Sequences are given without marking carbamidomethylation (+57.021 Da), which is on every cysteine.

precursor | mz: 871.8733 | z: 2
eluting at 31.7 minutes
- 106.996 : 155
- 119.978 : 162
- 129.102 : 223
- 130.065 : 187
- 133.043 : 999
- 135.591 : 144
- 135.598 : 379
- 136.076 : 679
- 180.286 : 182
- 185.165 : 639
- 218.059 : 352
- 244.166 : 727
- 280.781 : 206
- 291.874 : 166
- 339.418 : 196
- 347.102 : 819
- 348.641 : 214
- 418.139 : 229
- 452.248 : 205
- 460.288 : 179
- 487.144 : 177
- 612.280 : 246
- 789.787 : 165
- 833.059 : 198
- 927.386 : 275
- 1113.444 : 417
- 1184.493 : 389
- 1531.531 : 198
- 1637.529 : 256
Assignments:
* 129.102 = y1-H2O
* 133.043 = immonium C(cam)
* 136.076 = immonium Y
* 185.165 = a2
* 347.102 = int(CGE)
* 418.139 = int(CGEA)
* 452.248 = y4
* 612.280 = y5
* 927.386 = y8
* 1113.444 = y10
* 1184.493 = y11
ID: VLCGEAGEDAECYAAK
Match confidence: 0.90
Not ruled out: none in contention
PTMs: only the fixed ones
Chemical formula: C71H111N19O28S2
Calculated monoisotopic mass: 1741.7287 Da
Intensity explained: 55%
Bonds covered: 5 of 15
Protein match: Importin-8 (Ipo8, Q7TMY7)

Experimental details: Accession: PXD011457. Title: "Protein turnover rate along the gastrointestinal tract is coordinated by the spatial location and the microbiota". The sample was sourced from Mus musculus. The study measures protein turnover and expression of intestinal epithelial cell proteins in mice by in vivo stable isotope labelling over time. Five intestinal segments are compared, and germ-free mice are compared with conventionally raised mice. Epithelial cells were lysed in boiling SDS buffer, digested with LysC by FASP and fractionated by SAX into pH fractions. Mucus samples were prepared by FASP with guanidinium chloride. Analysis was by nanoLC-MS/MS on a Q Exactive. Method used for fragmentation: HCD.